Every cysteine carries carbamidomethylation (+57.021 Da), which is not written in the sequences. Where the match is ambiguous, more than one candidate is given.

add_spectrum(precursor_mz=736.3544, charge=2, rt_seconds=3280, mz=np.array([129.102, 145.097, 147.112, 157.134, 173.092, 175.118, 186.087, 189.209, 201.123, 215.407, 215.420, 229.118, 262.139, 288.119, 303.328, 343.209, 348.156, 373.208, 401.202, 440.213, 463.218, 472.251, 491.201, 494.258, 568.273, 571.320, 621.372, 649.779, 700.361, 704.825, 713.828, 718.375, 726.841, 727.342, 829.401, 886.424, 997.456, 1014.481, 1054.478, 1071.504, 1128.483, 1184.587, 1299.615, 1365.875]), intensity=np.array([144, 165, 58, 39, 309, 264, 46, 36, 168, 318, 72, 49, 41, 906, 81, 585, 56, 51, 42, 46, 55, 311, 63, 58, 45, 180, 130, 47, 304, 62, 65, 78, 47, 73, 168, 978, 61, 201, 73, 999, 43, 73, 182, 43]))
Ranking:
- TADIGQGEEVEPAR, 50%
- TADLGQGEEVEPAR, 50%
Precursor neutral mass: 1470.694 Da
Peak assignments, assuming the first: 1071.504 [y10]; 886.424 [y8]; 288.119 [b3]; 343.209 [y3]; 472.251 [y4]; 173.092 [b2]; 700.361 [y6]; 175.118 [y1]; 1014.481 [y9]; 1299.615 [y12]; 571.320 [y5]; 829.401 [y7]; 201.123 [int(DI-CO)]; 145.097 [a2]; 1184.587 [y11]; 1054.478 [y10-NH3]; 727.342 [precursor-H2O^2]; 997.456 [y9-NH3]; 373.208 [a4]; 229.118 [int(DI)]; 440.213 [b5-H2O]; 186.087 [int(GQ)]; 568.273 [b6-H2O]; 401.202 [b4]

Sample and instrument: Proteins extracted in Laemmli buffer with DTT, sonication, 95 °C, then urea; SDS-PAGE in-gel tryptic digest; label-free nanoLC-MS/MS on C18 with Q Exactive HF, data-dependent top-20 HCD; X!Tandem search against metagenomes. Enzymatic digestion was performed using trypsin.